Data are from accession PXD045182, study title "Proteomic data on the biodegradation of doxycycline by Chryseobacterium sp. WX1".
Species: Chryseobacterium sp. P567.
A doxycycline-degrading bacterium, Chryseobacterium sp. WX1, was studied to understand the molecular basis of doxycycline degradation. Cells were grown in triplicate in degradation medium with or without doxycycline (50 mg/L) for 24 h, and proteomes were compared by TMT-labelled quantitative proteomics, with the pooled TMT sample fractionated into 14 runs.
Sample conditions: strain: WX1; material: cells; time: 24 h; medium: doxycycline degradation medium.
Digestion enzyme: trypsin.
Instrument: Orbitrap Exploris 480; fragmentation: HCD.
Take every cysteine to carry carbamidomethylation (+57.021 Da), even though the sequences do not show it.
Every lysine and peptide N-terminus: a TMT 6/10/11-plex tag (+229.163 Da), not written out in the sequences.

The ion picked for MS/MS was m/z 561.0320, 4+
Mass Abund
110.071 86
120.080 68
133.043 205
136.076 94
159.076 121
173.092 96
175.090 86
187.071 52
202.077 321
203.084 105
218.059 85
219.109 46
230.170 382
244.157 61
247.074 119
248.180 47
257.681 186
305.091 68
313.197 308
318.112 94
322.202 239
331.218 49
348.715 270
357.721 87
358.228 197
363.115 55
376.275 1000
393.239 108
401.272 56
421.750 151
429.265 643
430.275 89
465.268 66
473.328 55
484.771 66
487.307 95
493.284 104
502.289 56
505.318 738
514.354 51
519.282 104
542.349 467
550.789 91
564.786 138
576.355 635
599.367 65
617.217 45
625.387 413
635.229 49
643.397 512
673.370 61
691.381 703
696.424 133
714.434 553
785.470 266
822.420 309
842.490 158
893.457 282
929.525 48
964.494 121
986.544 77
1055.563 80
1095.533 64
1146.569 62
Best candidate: QAITAAGSGCMAAMDAEK [confident]
Modified residues: only the fixed ones | Molecular formula: C86[13C]8H159N23[15N]2O31S3 | Precursor error: -0.7 ppm | Matched intensity: 75% | Measured neutral mass: 2240.099 Da
Explained peaks: {"y1": 376.275, "y2": 505.318, "y4": 691.381, "b2": 429.265, "y3": 576.355, "b5": 714.434, "b4": 643.397, "b3": 542.349, "b4-H2O": 625.387, "tag ion": 230.170, "y5": 822.420, "y6": 893.457, "b6": 785.470, "imm C(cam)": 133.043, "b1": 358.228, "b7": 842.490, "b5-H2O": 696.424, "y7": 964.494, "internal DA-CO": 159.076, "internal MD": 247.074, "internal MA": 203.084, "internal TA": 173.092, "y2-H2O": 487.307, "internal AMD": 318.112, "internal MA-CO": 175.090, "internal GC": 218.059, "b9": 986.544, "internal SGC": 305.091, "y8": 1095.533, "b10": 1146.569, "y4-H2O": 673.370, "y2-H2O++": 244.157, "a2": 401.272, "internal CMA": 363.115, "internal DA": 187.071, "a3": 514.354, "b8": 929.525}